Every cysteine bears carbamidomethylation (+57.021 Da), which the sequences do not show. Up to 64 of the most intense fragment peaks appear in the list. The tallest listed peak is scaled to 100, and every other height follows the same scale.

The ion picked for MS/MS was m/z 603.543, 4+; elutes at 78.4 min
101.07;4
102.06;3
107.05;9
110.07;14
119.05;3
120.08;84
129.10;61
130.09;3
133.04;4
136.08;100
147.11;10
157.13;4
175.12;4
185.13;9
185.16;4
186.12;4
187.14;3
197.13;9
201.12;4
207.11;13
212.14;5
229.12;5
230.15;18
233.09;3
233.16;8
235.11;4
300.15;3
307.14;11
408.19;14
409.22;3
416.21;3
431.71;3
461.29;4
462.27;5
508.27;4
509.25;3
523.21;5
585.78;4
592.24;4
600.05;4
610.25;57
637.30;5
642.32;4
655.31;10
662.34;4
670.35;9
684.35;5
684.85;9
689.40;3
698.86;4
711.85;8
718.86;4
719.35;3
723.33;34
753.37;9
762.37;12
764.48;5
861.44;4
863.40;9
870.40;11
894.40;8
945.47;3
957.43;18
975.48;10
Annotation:
m/z 147.11: y1 +K
m/z 307.14: y2 +C
m/z 408.19: y3 +T
m/z 523.21: y4 +D
m/z 610.25: y5 +S
m/z 723.33: y6 +I
m/z 870.40: y7 +F
m/z 957.43: y8 +S
m/z 230.15: b2 +TK
m/z 684.35: b12++
m/z 129.10: y1-H2O
m/z 130.09: y1-NH3
m/z 592.24: y5-H2O
m/z 212.14: b2-H2O
m/z 718.86: b13-H2O++
m/z 719.35: b13-NH3++
m/z 762.37: b14-H2O++
m/z 201.12: internal IS
m/z 207.11: internal SF-CO
m/z 229.12: internal VE
m/z 235.11: internal SF
m/z 461.29: internal PLHL
m/z 689.40: internal PLHLVE
m/z 102.06: immonium E
m/z 110.07: immonium H
m/z 120.08: immonium F
m/z 133.04: immonium C(cam)
m/z 136.08: immonium Y
What it could be:
  TKPLHLVEGDNYSSFISDTCK - 99%
Elemental formula: C105H163N27O36S; Monoisotopic mass: 2410.1475 Da; Bonds covered: 10 of 20; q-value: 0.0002; From protein: Nucleus accumbens-associated protein 1 (Nacc1, Q7TSZ8); Protein's organism: Mus musculus; Neutral mass: 2410.143 Da

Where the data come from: Sample source (organism): Mus musculus. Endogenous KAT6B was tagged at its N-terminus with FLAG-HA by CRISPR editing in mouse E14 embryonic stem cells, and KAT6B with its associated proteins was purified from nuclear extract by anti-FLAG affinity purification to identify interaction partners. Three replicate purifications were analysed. Sample conditions: strain: E14 embryonic stem cells; material: nuclear extract; genotype: endogenous N-terminal FLAG-HA-tagged Kat6b; treatment: FLAG affinity purification, bait KAT6B; extract: anti-FLAG pull-down eluate, in-gel trypsin digest. The peptides result from digestion with trypsin. Instrument: Orbitrap Fusion Lumos (fragmentation by HCD).